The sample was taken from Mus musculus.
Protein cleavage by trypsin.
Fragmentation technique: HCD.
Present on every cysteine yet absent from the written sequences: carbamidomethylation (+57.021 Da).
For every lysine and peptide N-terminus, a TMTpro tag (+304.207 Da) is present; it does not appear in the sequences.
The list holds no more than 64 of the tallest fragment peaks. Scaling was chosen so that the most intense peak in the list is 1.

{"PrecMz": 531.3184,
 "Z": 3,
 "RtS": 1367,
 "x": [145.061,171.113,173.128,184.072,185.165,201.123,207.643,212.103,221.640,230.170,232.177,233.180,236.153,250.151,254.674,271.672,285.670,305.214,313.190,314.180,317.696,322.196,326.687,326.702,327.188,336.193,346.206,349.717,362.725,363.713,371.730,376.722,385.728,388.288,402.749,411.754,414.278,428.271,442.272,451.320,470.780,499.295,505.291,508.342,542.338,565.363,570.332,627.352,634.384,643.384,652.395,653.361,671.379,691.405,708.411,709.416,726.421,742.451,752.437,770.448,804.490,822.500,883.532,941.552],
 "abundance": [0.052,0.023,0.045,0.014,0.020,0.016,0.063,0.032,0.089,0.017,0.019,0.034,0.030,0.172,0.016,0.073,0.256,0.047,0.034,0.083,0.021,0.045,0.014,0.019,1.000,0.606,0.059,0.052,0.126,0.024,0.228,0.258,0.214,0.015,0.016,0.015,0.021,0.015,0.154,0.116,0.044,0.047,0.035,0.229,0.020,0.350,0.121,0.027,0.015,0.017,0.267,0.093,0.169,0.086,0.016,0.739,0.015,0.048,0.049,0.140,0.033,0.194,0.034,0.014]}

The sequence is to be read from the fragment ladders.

The precursor at m/z 531.3184, charge 3+, has a neutral mass of 1590.933 Da.

y ions read from the C-terminal end; the starting point is water plus a proton (19.018):
y1 451.320: +432.302 = K(+304.21)
y2 508.342: +57.022 = G
y3 565.363: +57.021 = G
y4 652.395: +87.032 = S
y5 709.416: +57.021 = G
y6 822.500: +113.084 = L/I
Final y -> MH+: 769.44 = unidentified residues

The b ladder begins at 1.007 (a proton) and is read from the N-terminus:
b1 442.272: +441.265 = H with the terminal +304.21
b2 499.295: +57.023 = G
b3 570.332: +71.037 = A
b4 671.379: +101.047 = T
b5 770.448: +99.069 = V
b6 883.532: +113.084 = L/I

The peptide in the match is HGATVLGSGGK, at 1590.934 Da by calculation. The ladders do not distinguish L from I.

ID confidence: high, 99%
Fragment assignments: 145.06: internal GS, 171.11: internal LG, 173.13: internal TV-CO, 201.12: internal TV, 221.64: b1(2+), 250.15: b2(2+), 254.67: y2(2+), 285.67: b3(2+), 305.21: intact tag, 317.70: y4-H2O(2+), 326.70: y4(2+), 327.19: b4-H2O(2+), 336.19: b4(2+), 346.21: y5-H2O(2+), 376.72: b5-H2O(2+), 385.73: b5(2+), 402.75: y6-H2O(2+), 411.75: y6(2+), 414.28: a1, 442.27: b1, 451.32: y1, 470.78: b7(2+), 499.30: b2, 505.29: b8-H2O(2+), 508.34: y2, 542.34: a3, 565.36: y3, 570.33: b3, 634.38: y4-H2O, 643.38: a4, 652.40: y4, 671.38: b4, 691.41: y5-H2O, 709.42: y5, 742.45: a5, 752.44: b5-H2O, 770.45: b5, 804.49: y6-H2O, 822.50: y6, 883.53: b6